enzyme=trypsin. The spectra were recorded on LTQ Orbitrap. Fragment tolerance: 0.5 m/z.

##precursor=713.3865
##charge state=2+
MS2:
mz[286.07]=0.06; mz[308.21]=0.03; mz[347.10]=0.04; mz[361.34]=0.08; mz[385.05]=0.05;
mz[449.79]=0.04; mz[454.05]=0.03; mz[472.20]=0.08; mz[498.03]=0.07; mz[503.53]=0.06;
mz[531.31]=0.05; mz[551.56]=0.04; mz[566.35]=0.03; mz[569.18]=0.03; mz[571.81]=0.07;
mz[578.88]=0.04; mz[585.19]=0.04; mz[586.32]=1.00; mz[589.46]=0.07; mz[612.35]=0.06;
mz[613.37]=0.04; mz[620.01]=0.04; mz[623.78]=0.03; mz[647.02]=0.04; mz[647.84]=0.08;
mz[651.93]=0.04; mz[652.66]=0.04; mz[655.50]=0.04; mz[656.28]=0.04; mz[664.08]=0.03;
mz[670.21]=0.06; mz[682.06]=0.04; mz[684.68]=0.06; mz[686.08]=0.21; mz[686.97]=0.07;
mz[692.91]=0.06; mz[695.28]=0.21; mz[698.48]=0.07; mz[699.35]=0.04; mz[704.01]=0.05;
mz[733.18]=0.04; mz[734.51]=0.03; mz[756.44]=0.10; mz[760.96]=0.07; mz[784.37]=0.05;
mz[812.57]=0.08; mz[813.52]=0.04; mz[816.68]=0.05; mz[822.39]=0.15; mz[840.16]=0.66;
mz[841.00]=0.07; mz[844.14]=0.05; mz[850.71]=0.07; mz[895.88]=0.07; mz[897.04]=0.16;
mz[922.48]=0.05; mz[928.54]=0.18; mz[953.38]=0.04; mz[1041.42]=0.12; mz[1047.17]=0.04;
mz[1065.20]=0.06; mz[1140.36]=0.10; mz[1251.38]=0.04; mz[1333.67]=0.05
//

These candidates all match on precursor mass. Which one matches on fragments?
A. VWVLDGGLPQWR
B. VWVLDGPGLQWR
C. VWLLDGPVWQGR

It's A: VWVLDGGLPQWR. Ion types: b and y; matched: 17 for A, 14 for B and 5 for C.

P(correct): 99%
Matched peaks: 286.07 -> b2; 361.34 -> y2; 385.05 -> b3; 472.20 -> y3-NH3; 569.18 -> y4-NH3; 585.19 -> a5; 586.32 -> y4; 670.21 -> b6; 756.44 -> y6; 822.39 -> b8-H2O; 840.16 -> b8; 841.00 -> b8 M+1; 928.54 -> y8; 1041.42 -> y9; 1140.36 -> y10